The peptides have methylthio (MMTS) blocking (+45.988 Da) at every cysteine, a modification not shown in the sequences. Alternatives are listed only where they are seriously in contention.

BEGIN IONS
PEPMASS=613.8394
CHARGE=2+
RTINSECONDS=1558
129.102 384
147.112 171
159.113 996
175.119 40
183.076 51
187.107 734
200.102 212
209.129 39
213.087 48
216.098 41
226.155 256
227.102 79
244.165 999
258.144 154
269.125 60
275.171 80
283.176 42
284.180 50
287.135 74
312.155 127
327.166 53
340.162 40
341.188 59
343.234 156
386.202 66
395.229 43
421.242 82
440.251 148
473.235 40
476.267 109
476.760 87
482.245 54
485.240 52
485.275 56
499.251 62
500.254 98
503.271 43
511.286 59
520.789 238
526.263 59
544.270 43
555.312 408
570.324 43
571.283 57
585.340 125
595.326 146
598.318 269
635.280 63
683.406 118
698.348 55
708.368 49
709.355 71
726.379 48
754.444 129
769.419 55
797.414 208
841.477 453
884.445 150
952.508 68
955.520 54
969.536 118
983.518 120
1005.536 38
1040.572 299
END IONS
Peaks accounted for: {"147.112": "y1+", "244.165": "y2+", "343.234": "y3+", "555.312": "y5+", "683.406": "y6+", "754.444": "y7+", "841.477": "y8+", "421.242": "y8++", "969.536": "y9+", "485.275": "y9++", "1040.572": "y10+", "520.789": "y10++", "570.324": "y11++", "187.107": "b2+", "258.144": "b3+", "386.202": "b4+", "473.235": "b5+", "544.270": "b6+", "769.419": "b8+", "884.445": "b9+", "983.518": "b10+", "129.102": "y1-H2O+", "226.155": "y2-H2O+", "440.251": "y4-H2O+", "952.508": "y9-NH3+", "476.267": "y9-H2O++", "476.760": "y9-NH3++", "526.263": "b6-H2O+", "159.113": "a2+", "955.520": "a10+", "200.102": "int. AQ", "213.087": "int. PD", "216.098": "int. QS", "269.125": "int. AQS-H2O", "287.135": "int. AQS", "312.155": "int. PDV"}
Proposed sequence: SVAQSAKPDVPK 0.99
PTMs: none
Chemical formula: C53H91N15O18
Protein: C2 NT-type domain-containing protein (AXG93_2884s1090, A0A176WNA3)
Observed mass: 1225.664 Da
Residues the ladder does not order: none

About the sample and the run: Source organism: Marchantia polymorpha. Enzymatic digestion was performed using trypsin. Acquisition: HCD on Orbitrap Exploris 480.